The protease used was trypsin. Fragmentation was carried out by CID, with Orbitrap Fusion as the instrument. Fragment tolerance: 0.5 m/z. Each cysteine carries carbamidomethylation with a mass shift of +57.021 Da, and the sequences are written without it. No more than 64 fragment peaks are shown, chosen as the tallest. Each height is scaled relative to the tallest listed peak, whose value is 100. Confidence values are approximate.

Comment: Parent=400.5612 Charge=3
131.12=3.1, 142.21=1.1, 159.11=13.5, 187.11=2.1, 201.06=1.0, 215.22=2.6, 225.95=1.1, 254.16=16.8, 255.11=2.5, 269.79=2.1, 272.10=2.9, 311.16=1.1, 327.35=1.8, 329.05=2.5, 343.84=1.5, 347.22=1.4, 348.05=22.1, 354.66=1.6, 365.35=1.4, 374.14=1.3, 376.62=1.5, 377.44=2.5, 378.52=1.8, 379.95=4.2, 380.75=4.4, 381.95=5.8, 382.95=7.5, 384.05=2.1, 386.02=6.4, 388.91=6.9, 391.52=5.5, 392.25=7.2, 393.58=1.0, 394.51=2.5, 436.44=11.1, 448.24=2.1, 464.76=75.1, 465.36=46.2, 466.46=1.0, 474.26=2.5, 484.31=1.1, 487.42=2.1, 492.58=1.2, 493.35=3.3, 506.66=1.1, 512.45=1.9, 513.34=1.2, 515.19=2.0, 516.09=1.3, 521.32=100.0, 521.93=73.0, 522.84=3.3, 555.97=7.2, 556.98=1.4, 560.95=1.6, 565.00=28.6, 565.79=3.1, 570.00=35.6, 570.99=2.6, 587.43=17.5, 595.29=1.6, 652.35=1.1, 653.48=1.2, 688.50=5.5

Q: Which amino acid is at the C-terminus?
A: R (arginine).

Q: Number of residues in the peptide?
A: Its length is 11 residues.

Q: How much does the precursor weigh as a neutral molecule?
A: 1198.662 Da, obtained as 3 × (m/z − 1.00728).

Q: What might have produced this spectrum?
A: ASLGAFDHLIR
Match probability: 99%

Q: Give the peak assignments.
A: a2 at 131.12; b2 at 159.11; b3-H2O at 254.16; b3 at 272.10; b4 at 329.05; y9(3+) at 348.05; y7(2+) at 436.44; y8(2+) at 464.76; y9(2+) at 521.32; y10(2+) at 565.00

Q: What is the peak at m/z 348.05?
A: m/z 348.05 is y9(3+): the last 9 residues (LGAFDHLIR), charge 3+.

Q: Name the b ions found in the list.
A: b2, b3 and b4.

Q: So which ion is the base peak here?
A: m/z 521.32 is y9(2+): the last 9 residues (LGAFDHLIR), charge 2+.

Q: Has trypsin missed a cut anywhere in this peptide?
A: None were missed.